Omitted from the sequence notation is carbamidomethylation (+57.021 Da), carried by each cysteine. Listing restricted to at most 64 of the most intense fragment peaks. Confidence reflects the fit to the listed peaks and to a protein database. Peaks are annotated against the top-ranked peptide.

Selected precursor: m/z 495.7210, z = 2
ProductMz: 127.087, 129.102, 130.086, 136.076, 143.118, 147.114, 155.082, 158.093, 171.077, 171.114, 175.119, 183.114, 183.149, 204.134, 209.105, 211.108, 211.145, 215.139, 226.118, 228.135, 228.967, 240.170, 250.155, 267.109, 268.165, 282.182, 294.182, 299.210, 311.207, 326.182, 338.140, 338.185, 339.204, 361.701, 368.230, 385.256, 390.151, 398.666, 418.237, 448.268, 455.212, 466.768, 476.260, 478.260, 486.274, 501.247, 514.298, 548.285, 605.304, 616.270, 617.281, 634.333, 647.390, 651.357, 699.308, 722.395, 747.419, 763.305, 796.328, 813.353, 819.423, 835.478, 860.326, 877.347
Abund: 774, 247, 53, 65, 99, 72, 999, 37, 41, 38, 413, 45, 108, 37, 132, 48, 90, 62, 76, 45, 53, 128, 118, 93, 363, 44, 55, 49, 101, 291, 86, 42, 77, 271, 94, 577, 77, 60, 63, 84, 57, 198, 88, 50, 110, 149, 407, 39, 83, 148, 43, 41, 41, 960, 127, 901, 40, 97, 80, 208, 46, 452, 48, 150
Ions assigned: {"175.119": "y1 +R", "338.185": "y2 +Y", "501.247": "y3 +Y", "616.270": "y4 +D", "763.305": "y5 +M[+15.9949]", "877.347": "y6 +N", "228.135": "b2 +IN", "158.093": "y1-NH3", "699.308": "y5-CH4SO", "813.353": "y6-CH4SO", "860.326": "y6-NH3", "211.108": "b2-NH3", "136.076": "Imm-Y"}
Best candidate: INM[+15.9949]DYYR (fairly confident, 90%)
Molecular formula: C43H63N11O14S
Calculated monoisotopic mass: 989.4277 Da
Error: -0.2 ppm
Share of listed intensity explained: 15%
Neutral mass: 989.427 Da
Order not shown by the fragments: none

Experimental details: Recorded for this sample: organism: Metallosphaera javensis; material: whole cells; treatment: none (host monoculture). Protease used: trypsin. Acquisition details: instrument Orbitrap Exploris 480, fragmentation HCD.